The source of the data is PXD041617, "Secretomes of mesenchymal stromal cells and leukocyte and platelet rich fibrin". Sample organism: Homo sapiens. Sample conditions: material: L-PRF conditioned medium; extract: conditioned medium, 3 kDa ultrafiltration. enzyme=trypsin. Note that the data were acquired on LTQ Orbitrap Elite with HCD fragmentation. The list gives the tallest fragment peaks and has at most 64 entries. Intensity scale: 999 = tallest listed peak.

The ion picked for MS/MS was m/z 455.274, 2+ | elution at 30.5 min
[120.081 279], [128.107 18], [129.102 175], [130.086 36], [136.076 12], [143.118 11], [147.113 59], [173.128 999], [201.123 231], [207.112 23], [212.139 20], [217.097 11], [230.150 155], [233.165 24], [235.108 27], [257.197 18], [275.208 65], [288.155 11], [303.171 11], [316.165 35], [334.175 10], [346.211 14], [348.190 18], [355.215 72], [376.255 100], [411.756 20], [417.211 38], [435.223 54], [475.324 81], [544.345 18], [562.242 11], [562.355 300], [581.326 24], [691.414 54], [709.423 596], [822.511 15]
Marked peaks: 147.11: y1 +K | 275.21: y2 +K | 376.26: y3 +T | 475.32: y4 +V | 562.36: y5 +S | 709.42: y6 +F | 355.22: y6²⁺ | 822.51: y7 +L | 411.76: y7²⁺ | 201.12: b2 +SL | 348.19: b3 +F | 435.22: b4 +S | 129.10: y1-H2O | 130.09: y1-NH3 | 257.20: y2-H2O | 544.35: y5-H2O | 691.41: y6-H2O | 346.21: y6-H2O²⁺ | 417.21: b4-H2O | 173.13: a2 | 207.11: int FS-CO | 212.14: int TK-H2O | 217.10: int FS-H2O | 230.15: int TK | 235.11: int FS | 288.16: int SVT | 316.17: int FSV-H2O | 334.18: int FSV | 120.08: Imm-F
Match: SLFSVTKK [99%]
Formula: C42H72N10O12; Monoisotopic mass: 908.5331 Da; Intensity explained: 97%; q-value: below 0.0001; Order not shown by the fragments: none